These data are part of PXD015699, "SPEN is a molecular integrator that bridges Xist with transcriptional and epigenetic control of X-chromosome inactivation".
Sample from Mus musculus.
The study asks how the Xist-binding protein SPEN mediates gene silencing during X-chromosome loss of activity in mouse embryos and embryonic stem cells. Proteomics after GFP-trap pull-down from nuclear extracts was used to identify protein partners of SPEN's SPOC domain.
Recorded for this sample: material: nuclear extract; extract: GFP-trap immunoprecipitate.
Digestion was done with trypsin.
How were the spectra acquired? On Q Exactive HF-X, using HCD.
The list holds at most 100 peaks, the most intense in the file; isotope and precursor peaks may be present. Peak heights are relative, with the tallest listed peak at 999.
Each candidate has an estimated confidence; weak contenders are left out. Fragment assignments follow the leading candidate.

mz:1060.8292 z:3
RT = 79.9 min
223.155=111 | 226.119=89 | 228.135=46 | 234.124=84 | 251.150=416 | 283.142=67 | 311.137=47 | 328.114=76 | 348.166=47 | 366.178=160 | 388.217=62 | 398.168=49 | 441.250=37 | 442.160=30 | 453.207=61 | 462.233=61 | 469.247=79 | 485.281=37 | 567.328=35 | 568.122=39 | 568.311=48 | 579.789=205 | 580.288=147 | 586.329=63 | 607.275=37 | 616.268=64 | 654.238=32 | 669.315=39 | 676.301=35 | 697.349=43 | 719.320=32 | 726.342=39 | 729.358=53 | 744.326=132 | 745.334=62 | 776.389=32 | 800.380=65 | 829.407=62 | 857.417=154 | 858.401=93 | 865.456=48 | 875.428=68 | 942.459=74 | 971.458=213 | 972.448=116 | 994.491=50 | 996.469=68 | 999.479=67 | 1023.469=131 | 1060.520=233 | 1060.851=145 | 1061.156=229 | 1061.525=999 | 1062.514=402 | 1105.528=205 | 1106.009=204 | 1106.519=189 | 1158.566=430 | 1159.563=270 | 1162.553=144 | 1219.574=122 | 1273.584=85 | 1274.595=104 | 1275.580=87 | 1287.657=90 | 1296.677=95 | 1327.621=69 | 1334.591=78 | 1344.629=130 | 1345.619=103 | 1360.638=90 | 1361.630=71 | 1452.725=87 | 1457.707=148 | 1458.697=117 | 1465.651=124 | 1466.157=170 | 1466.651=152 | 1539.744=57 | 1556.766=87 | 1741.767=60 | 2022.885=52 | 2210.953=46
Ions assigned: 462.233 = y3 +WEK | 719.320 = y5 +QE | 875.428 = y6 +R | 1158.566 = y8 +PW | 579.789 = y8++ | 1273.584 = y9 +D | 1344.629 = y10 +A | 1457.707 = y11 +L | 729.358 = y11++ | 1556.766 = y12 +V | 999.479 = y15++ +DYY | 1105.528 = y17++ +PD | 1162.553 = y18++ +N | 1465.651 = y23++ | 251.150 = b2 +LH | 366.178 = b3 +D | 453.207 = b4 +S | 616.268 = b5 +Y | 744.326 = b6 +Q | 857.417 = b7 +L | 971.458 = b8 +N | 2022.885 = b17 | 858.401 = y6-NH3 | 1327.621 = y10-NH3 | 1539.744 = y12-NH3 | 1274.595 = y20-NH3++ | 348.166 = b3-H2O | 223.155 = a2 | 228.135 = int(LN) | 328.114 = int(PDD) | 442.160 = int(DYY) | 654.238 = int(PDDYY) | 580.288 = y8++ iso1 | 745.334 = b6 iso1 | 1159.563 = y8 iso1 | 1458.697 = y11 iso1 | 1466.157 = y23++ iso1 | 1466.651 = y23++ iso2
Putative peptide: LHDSYQLNPDDYYVLADPWRQEWEK, 99%
PTMs: none
Mass error: +1.0 ppm
Backbone bonds with an ion: 16 of 24
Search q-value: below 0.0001
Protein: Protein Jade-1 (Jade1, Q6ZPI0)
Residues: 59-83
Neutral mass: 3179.466 Da